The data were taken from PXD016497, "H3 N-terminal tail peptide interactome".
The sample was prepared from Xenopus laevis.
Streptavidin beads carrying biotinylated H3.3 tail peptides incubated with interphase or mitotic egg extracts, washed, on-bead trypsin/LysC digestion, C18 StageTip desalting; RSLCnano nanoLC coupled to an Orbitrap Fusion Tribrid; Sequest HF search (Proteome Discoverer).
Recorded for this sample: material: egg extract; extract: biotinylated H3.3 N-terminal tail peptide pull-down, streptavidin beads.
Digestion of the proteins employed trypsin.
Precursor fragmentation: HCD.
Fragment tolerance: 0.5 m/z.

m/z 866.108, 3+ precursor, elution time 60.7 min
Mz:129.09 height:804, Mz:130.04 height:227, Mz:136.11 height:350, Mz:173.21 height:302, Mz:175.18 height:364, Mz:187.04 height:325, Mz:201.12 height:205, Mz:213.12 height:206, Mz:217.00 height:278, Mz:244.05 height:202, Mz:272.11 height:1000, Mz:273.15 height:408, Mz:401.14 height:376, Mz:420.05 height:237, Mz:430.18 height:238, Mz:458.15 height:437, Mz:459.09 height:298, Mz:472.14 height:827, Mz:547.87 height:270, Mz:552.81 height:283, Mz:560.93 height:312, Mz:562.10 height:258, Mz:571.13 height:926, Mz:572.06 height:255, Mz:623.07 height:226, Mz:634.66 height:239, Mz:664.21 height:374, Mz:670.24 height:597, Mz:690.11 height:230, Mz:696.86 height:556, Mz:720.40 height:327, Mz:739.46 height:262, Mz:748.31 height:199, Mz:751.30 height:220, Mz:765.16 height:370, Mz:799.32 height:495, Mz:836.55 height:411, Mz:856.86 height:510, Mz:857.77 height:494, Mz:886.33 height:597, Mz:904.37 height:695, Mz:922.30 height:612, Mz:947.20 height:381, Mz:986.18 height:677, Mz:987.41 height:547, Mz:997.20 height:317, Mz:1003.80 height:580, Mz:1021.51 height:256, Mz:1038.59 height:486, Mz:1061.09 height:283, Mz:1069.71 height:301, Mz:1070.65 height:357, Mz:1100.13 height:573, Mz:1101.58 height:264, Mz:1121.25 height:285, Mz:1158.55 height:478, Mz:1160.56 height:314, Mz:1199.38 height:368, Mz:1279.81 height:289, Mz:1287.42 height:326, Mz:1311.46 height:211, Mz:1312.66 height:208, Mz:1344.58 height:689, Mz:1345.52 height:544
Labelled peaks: 175.18 is y(1), 201.12 is b(2) or y(3)²⁺, 272.11 is y(2), 401.14 is y(3), 430.18 is a(4), 458.15 is b(4), 472.14 is y(4), 571.13 is y(5), 572.06 is y(5)+i, 670.24 is y(6), 739.46 is b(15)-H2O²⁺, 748.31 is b(15)²⁺ or b(7)-NH3, 799.32 is y(7), 886.33 is y(8), 987.41 is y(9), 1021.51 is y(20)²⁺, 1038.59 is b(10), 1061.09 is y(21)-H2O²⁺, 1101.58 is y(10), 1158.55 is y(11), 1287.42 is y(12), 1344.58 is y(13), 1345.52 is y(13)+i
Top hit: SLKEPPLADSTLGEGNTSEVVAEPR
Certainty: 99%
Modified residues: none
Matched intensity: 42%
Bonds covered: 16 of 24
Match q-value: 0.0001
Protein: Splicing factor, arginine/serine-rich 19 isoform X1 (scaf1.L, A0A1L8FND4)
Location: 591-615
Protein's organism: Xenopus laevis